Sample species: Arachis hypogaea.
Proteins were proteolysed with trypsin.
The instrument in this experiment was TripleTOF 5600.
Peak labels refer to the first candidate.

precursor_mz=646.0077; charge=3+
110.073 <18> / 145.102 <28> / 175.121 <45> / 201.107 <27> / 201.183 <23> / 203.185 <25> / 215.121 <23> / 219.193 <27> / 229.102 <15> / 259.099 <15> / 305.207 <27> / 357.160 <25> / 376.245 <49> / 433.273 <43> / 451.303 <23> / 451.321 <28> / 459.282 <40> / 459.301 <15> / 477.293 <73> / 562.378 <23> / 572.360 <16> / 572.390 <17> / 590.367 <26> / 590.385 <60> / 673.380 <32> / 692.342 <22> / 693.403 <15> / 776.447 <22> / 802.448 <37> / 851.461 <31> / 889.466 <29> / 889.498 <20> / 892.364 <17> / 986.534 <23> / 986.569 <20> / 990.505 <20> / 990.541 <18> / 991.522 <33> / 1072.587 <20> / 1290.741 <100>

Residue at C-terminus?
R, arginine.

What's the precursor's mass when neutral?
The value is 1935.001 Da, the product of (m/z − 1.00728) and 3.

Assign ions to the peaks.
175.121 (y1 +R) | 673.380 (y6) | 802.448 (y7 +E) | 889.466 (y8 +S) | 990.505 (y9 +T) | 376.245 (b1 +[iTRAQ8plex]-A) | 477.293 (b2 +T) | 590.385 (b3 +I) | 459.282 (b2-H2O) | 572.360 (b3-H2O) | 562.378 (a3)

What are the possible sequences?
- [iTRAQ8plex]-ATIPMQTSENALTVR, probability 0.99

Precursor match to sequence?
The error is -20.1 ppm, given a calculated m/z of 646.0207.